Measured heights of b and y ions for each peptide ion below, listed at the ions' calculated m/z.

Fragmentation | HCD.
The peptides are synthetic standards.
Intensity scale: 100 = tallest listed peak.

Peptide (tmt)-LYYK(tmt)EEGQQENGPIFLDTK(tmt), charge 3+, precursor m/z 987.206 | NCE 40
[343.254,36] "b1"
[376.276,33] "y1"
[477.323,100] "y2"
[506.318,27] "b2"
[513.823,7] "b4^2"
[578.344,10] "b5^2"
[592.350,41] "y3"
[642.866,19] "b6^2"
[669.381,13] "b3"
[671.376,11] "b7^2"
[705.434,32] "y4"
[735.406,25] "b8^2"
[799.435,24] "b9^2"
[852.503,43] "y5"
[863.956,16] "b10^2"
[920.978,20] "b11^2"
[949.488,19] "b12^2"
[965.587,6] "y6"
[967.489,1] "y15^2"
[998.015,3] "b13^2"
[1026.639,8] "b4"
[1054.557,3] "b14^2"
[1062.640,12] "y7"
[1119.661,13] "y8"
[1155.681,9] "b5"
[1184.633,3] "b16^2"
[1227.650,1] "y17^2"
[1233.704,6] "y9"
[1284.724,9] "b6"
[1341.745,4] "b7"
[1362.747,2] "y10"
[1469.804,6] "b8"
[1597.863,2] "b9"
[1726.905,2] "b10"
[1840.948,1] "b11"

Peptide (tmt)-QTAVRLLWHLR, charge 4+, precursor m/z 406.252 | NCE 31
[175.119,38] "y1"
[213.135,44] "y3^2"
[288.203,91] "y2"
[306.174,4] "y4^2"
[358.229,16] "b1"
[362.716,1] "y5^2"
[393.245,59] "b5^2"
[419.258,2] "y6^2"
[422.259,3] "y10^3"
[425.262,100] "y3"
[445.601,3] "b9^3"
[449.787,43] "b6^2"
[459.276,24] "b2"
[497.309,7] "y7^2"
[506.329,95] "b7^2"
[530.314,12] "b3"
[546.843,24] "y8^2"
[582.362,15] "y9^2"
[599.369,28] "b8^2"
[611.341,20] "y4"
[629.382,4] "b4"
[632.885,18] "y10^2"
[667.898,3] "b9^2"
[724.425,6] "y5"
[837.509,5] "y6"
[898.567,1] "b6"
[1011.651,3] "b7"

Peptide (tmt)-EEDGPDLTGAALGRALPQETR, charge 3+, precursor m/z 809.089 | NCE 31
[175.119,21] "y1"
[276.167,100] "y2"
[359.213,17] "b1"
[488.255,15] "b2"
[603.282,94] "b3"
[630.321,19] "y5"
[660.304,8] "b4"
[670.376,2] "y13^2"
[720.900,2] "y14^2"
[743.405,6] "y6"
[777.442,67] "y15^2"
[806.412,10] "b14^2"
[814.442,10] "y7"
[841.931,6] "b15^2"
[872.383,48] "b6"
[883.481,6] "y17^2"
[898.473,23] "b16^2"
[911.992,98] "y18^2"
[969.506,12] "y19^2"
[985.468,6] "b7"
[1011.029,6] "b18^2"
[1034.027,10] "y20^2"
[1075.550,60] "b19^2"
[1086.515,2] "b8"
[1126.074,10] "b20^2"
[1143.537,2] "b9"
[1214.574,4] "b10"
[1285.611,4] "b11"

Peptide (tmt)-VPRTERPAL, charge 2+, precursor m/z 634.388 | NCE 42
[132.102,3] "y1"
[203.139,4] "y2"
[300.192,28] "y3"
[329.239,100] "b1"
[342.224,1] "b4^2"
[406.745,12] "b5^2"
[426.291,1] "b2"
[456.293,17] "y4"
[470.272,22] "y8^2"
[484.796,28] "b6^2"
[533.322,6] "b7^2"
[568.841,10] "b8^2"
[582.393,3] "b3"
[585.336,6] "y5"
[686.383,12] "y6"
[812.483,13] "b5"
[939.537,14] "y8"

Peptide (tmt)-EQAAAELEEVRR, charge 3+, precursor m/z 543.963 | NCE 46
[166.114,2] "y2^2"
[175.119,100] "y1"
[215.648,19] "y3^2"
[280.169,10] "y4^2"
[331.220,19] "y2"
[344.690,4] "y5^2"
[359.213,42] "b1"
[401.233,13] "y6^2"
[430.288,6] "y3"
[465.754,2] "y7^2"
[487.271,97] "b2"
[536.791,2] "y9^2"
[558.308,98] "b3"
[572.309,2] "y10^2"
[629.346,76] "b4"
[636.339,3] "y11^2"
[688.374,5] "y5"
[700.383,36] "b5"
[728.386,1] "b11^2"
[801.458,9] "y6"
[829.425,19] "b6"
[930.500,1] "y7"
[942.509,3] "b7"
[1001.537,2] "y8"
[1071.552,1] "b8"
[1072.575,2] "y9"

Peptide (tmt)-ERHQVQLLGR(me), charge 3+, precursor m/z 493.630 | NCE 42
[189.135,52] "y1"
[246.156,100] "y2"
[258.161,5] "b2^2"
[326.690,20] "b3^2"
[359.240,8] "y3"
[390.719,11] "b4^2"
[440.254,6] "b5^2"
[482.788,4] "y8^2"
[504.283,41] "b6^2"
[515.314,7] "b2"
[560.839,14] "y9^2"
[600.383,24] "y5"
[617.367,4] "b8^2"
[645.878,5] "b9^2"
[652.373,5] "b3"
[699.451,18] "y6"
[827.510,7] "y7"
[964.569,5] "y8"
[1007.558,3] "b6"

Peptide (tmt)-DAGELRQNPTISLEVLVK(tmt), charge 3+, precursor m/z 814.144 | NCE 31
[376.276,50] "y1"
[475.344,50] "y2"
[588.428,50] "y3"
[877.468,100] "b14^2"
[920.067,50] "y14^2"
[927.002,100] "b15^2"
[983.544,100] "b16^2"